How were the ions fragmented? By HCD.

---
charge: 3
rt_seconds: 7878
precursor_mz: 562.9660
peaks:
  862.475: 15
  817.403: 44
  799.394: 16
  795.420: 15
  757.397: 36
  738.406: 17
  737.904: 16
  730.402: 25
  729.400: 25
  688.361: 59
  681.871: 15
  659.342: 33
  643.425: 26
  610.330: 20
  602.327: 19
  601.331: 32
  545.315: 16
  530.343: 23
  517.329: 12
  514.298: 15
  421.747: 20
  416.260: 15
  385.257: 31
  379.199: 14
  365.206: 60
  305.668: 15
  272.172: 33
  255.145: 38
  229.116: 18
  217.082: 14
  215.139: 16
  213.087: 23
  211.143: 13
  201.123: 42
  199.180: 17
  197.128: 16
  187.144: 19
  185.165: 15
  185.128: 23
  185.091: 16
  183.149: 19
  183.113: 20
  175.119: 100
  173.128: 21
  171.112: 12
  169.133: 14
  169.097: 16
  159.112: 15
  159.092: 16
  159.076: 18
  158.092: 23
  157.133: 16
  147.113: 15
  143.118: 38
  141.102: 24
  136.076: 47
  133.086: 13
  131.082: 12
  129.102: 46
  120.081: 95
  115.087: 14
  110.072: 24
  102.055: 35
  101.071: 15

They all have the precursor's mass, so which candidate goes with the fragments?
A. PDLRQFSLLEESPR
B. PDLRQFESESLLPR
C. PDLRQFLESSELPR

Selected: C, PDLRQFLESSELPR. Count of matched b and y ions: 9 for A, 10 for B and 14 for C.

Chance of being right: 0.99
Assigned peaks: immonium Q (101.071) | immonium E (102.055) | immonium F (120.081) | y1-NH3 (158.092) | y1 (175.119) | int LP-CO (183.149) | a2 (185.091) | int DL-CO (201.123) | int LP (211.143) | b2 (213.087) | int ES (217.082) | int DL (229.116) | y2-NH3 (255.145) | y2 (272.172) | b5^2 (305.668) | b6^2 (379.199) | y3 (385.257) | y4 (514.298) | int LRQF (545.315) | y5 (601.331) | b5 (610.330) | y6 (688.361) | a6 (729.400) | y12^2 (737.904) | y12^2+i (738.406) | b6 (757.397) | y13^2 (795.420) | y7-H2O (799.394) | y7 (817.403)